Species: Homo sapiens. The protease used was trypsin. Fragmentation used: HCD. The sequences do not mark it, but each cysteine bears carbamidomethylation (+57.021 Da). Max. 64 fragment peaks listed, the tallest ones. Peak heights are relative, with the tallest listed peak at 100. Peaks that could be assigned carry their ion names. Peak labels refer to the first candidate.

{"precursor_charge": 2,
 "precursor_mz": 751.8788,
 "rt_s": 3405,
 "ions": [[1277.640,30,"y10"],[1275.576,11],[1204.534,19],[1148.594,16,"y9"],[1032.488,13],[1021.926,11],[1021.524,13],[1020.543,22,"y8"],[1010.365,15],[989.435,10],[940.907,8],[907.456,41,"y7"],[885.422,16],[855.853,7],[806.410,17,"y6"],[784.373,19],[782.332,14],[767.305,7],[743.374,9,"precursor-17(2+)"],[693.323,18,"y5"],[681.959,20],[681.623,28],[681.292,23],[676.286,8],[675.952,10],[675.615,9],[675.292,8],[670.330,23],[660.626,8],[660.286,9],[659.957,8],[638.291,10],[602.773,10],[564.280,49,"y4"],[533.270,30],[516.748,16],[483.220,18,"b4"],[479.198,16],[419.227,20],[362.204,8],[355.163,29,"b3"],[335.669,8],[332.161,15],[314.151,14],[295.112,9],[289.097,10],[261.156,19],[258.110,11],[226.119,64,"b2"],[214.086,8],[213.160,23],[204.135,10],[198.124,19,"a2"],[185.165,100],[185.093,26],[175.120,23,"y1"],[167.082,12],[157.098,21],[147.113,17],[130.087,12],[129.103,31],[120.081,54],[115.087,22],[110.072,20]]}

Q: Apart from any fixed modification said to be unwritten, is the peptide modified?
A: No, there is none to report.

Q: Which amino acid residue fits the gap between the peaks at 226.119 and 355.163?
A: They sit 129.044 apart, and that matches glutamate (E) (residue mass 129.043).

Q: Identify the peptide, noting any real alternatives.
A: PQEQLTLEPYER (almost certain, 99%)

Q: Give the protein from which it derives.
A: RNA 2'-O-methyltransferase FBLL1 (FBLL1, A6NHQ2), residues 305 to 316 (shared; other genes: 1).

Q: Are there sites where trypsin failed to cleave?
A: There are none.

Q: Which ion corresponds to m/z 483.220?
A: The peak at m/z 483.220 is assigned to b4, which represents the first 4 residues (PQEQ), charge 1+.

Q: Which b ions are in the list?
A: b2, b3 and b4.